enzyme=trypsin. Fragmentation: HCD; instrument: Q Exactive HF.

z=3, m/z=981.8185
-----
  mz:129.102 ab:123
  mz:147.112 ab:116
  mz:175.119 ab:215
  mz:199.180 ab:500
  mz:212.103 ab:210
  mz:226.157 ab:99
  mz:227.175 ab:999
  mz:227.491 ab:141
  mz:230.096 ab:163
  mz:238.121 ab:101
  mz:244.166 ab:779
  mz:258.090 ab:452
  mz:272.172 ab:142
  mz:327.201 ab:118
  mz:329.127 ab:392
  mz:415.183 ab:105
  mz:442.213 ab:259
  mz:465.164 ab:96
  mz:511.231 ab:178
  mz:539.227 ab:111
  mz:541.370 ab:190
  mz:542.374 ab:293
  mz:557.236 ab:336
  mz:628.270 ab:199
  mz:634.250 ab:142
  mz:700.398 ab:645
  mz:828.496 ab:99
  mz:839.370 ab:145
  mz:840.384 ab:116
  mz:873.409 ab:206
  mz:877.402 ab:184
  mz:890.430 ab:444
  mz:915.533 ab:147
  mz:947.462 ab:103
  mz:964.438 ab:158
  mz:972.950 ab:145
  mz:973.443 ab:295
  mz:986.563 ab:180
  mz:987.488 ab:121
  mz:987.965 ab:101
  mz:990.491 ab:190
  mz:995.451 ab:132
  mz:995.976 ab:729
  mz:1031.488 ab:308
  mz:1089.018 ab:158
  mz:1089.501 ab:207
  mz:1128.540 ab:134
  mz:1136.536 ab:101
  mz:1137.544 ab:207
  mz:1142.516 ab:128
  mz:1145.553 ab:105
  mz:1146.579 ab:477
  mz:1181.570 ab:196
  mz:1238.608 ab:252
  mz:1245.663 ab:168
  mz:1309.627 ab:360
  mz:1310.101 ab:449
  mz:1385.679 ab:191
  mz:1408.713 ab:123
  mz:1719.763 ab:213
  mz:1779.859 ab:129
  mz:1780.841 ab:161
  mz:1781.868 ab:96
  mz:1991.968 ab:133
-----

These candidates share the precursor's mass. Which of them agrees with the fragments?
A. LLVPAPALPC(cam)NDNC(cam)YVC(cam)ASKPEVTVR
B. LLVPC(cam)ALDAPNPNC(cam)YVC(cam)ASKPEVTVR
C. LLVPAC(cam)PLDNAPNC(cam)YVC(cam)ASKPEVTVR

Answer: B (LLVPC(cam)ALDAPNPNC(cam)YVC(cam)ASKPEVTVR).

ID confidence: confident, 99%
Peak assignments: 175.119: y1, 700.398: y6, 828.496: y7, 915.533: y8, 986.563: y9, 1146.579: y10, 1245.663: y11, 1408.713: y12, 1779.859: y15, 890.430: y15^2, 947.462: y16^2, 995.976: y17^2, 1031.488: y18^2, 1089.018: y19^2, 1145.553: y20^2, 1309.627: y23^2, 873.409: y23^3, 227.175: b2, 1136.536: y20-H2O^2, 1780.841: b16-NH3, 199.180: a2, 212.103: int(PN), 226.157: int(KP), 230.096: int(PC(cam)-CO), 258.090: int(PC(cam)), 329.127: int(PC(cam)A), 442.213: int(PC(cam)AL), 557.236: int(PC(cam)ALD)